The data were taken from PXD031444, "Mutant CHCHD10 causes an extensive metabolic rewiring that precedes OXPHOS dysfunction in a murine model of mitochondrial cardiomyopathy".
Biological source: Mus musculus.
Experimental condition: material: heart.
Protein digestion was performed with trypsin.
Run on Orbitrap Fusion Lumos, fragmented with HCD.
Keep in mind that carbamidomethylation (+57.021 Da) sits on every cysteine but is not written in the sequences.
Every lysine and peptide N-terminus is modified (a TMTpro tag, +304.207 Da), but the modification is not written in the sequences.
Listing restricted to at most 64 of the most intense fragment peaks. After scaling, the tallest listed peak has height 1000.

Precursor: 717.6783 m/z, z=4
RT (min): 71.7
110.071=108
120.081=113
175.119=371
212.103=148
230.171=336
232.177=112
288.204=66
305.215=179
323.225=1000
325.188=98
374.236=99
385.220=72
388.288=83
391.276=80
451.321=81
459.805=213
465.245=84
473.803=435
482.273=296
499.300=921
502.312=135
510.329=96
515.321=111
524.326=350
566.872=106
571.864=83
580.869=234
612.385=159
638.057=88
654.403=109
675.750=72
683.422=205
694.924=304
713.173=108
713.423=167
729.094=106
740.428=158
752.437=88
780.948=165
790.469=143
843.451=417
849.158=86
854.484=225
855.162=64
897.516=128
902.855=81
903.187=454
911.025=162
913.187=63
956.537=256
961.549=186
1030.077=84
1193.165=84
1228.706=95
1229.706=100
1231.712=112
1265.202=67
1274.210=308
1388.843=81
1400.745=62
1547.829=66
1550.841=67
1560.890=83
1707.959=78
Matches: none found